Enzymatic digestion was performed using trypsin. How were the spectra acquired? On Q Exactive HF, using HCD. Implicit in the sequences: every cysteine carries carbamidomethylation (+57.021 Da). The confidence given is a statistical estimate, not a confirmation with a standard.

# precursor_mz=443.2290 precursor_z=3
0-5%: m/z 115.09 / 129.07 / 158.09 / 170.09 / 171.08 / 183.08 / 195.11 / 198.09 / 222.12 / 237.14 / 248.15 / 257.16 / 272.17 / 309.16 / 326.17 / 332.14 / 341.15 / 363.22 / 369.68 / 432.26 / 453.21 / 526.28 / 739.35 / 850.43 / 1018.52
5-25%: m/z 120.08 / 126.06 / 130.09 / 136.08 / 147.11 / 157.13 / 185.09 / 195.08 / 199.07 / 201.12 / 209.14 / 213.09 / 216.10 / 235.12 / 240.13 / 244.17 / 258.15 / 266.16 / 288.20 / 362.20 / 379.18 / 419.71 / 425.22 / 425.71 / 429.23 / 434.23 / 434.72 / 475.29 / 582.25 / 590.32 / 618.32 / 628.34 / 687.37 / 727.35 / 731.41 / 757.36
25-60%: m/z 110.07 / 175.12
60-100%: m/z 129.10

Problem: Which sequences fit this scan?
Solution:
1. DPHKYPDISQK - 99%

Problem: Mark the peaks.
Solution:
- imm(H), 110.07
- y1-H2O, 129.10
- y1-NH3, 130.09
- imm(Y), 136.08
- y1, 147.11
- a2, 185.09
- b2-H2O, 195.08
- b2, 213.09
- y2-H2O, 257.16
- y2-NH3, 258.15
- internal-PDI, 326.17
- b3-H2O, 332.14
- y3, 362.20
- internal-PHK, 363.22
- b6 2+, 369.68
- internal-HKY, 429.23
- y4, 475.29
- internal-PHKY, 526.28
- y5, 590.32
- y6, 687.37
- y7, 850.43

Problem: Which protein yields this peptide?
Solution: Aldehyde oxidase 3 (Aox3, G3X982), residues 538 to 548.

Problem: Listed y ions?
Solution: y1, y3, y4, y5, y6 and y7.